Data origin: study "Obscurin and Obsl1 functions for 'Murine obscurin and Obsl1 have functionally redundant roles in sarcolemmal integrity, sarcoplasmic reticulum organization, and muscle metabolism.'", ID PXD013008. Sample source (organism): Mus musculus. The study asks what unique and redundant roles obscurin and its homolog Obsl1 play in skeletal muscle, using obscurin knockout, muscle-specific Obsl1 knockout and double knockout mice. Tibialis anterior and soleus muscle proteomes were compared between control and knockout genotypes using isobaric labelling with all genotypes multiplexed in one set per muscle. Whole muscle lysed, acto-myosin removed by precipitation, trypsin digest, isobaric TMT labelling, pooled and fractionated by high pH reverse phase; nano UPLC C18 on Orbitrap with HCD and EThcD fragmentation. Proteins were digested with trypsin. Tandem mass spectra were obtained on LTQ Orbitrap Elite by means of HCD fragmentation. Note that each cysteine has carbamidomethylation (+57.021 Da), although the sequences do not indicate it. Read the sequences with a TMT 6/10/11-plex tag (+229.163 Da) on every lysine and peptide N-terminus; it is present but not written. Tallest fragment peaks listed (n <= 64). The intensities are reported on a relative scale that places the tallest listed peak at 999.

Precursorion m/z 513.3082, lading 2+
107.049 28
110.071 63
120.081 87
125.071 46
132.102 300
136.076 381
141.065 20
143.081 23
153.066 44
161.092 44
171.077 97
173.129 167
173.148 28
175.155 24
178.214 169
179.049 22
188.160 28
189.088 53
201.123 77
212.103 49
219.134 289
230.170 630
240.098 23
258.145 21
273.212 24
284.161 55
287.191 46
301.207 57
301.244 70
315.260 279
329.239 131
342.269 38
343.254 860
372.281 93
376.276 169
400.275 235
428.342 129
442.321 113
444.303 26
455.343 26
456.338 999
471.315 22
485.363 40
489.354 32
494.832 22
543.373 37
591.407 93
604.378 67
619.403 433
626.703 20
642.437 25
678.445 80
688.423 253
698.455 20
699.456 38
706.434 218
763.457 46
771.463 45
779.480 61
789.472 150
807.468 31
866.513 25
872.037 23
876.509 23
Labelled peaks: y1 at 132.102; Imm-Y at 136.076; int(ST-CO) at 161.092; int(ST-H2O) at 171.077; int(ST) at 189.088; y2-H2O at 201.123; y2 at 219.134; intact tag at 230.170; a1 at 315.260; b1 at 343.254; a2 at 428.342; b2 at 456.338; a3 at 591.407; b3 at 619.403; b4-H2O at 688.423; b4 at 706.434; b5-H2O at 789.472; b6-H2O at 876.509
Proposed sequence: LIYSTSL - very strong, 99%
Elemental formula: C45[13C]4H81N8[15N]O14 | Monoisotopic mass: 1024.6008 Da | Error: +1.1 ppm | Observed mass: 1024.602 Da | Termini: one end was not made by the enzyme | Stretches of unproven order: none